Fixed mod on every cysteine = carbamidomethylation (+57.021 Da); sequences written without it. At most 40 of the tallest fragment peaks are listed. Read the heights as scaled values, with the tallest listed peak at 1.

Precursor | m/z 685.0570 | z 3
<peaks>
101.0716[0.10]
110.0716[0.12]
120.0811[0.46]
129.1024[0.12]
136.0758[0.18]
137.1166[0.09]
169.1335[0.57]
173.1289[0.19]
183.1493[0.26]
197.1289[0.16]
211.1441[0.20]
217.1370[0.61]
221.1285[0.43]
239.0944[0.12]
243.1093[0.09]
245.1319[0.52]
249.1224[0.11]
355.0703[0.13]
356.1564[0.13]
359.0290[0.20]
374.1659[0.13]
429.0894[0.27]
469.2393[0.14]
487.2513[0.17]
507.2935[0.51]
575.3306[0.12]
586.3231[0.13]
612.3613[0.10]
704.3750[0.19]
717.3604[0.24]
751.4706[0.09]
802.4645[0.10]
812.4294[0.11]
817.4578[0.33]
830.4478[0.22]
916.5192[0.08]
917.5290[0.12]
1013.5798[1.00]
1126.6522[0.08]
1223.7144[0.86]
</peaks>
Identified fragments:
  575.3306 y4
  704.3750 y5
  817.4578 y6
  916.5192 y7
  1013.5798 y8
  507.2935 y8²⁺
  1223.7144 y10
  612.3613 y10²⁺
  245.1319 b2
  717.3604 b8
  830.4478 b9
  812.4294 b9-H2O
  217.1370 a2
  169.1335 int. PV-CO
  183.1493 int. LP-CO
  197.1289 int. PV
  211.1441 int. LP
Top hit: LMVSGSAALPLPVLEKWKN
How sure: 99%
Other contenders: -
Theoretical neutral mass: 2052.1442 Da
Error: +2.4 ppm
Explained intensity: 62%
Backbone bonds with an ion: 8 of 18
From protein: Malonate--CoA ligase ACSF3, mitochondrial (ACSF3, Q4G176)
Organism: Homo sapiens
Order not shown by the fragments: L1-M2, V3-A8, P10-L11, K16-N19

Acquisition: Taxonomy: Homo sapiens. Recorded for this sample: strain: Jurkat; extract: K-GG peptide immunoprecipitation; method: SILAC triple labelling (light/medium/heavy), basic reversed-phase fractionation; fraction: basic reversed-phase fraction 1. Peptide fragmentation: HCD.